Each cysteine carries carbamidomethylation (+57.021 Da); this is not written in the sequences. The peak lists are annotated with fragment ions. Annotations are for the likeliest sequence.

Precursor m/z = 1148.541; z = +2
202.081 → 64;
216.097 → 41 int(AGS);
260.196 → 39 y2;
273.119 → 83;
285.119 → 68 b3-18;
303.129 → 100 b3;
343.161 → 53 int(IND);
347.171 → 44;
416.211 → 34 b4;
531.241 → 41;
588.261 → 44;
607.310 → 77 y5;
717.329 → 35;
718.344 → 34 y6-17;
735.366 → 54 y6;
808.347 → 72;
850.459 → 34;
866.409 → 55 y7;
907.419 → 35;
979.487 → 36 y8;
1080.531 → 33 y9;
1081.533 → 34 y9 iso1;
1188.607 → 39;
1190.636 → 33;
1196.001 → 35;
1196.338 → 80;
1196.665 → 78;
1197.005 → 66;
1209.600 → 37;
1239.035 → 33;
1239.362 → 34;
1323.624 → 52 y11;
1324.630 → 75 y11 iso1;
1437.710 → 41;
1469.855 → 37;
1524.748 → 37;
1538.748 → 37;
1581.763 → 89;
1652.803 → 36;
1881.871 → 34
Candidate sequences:
1. SSQINDAGSIDQTLMQSMELK (very likely)
Chemical formula: C93H158N26O37S2; Neutral mass: 2295.067 Da; Order not shown by the fragments: S1-Q3, N5-I10, D11-Q12, S17-E19, L20-K21

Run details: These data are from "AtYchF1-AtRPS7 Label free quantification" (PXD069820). The material is from Arabidopsis thaliana. Label-free proteomics of Arabidopsis seedlings overexpressing AtYchF1 or AtRPS7 in their respective knockdown mutant backgrounds. Lines expressing interaction-deficient mutant forms are included to assess the functional significance of the YchF1–RPS7 interaction, with Columbia wild type as a control. Proteins were digested with trypsin. The instrument in this experiment was Orbitrap Fusion Lumos; ions were fragmented by HCD.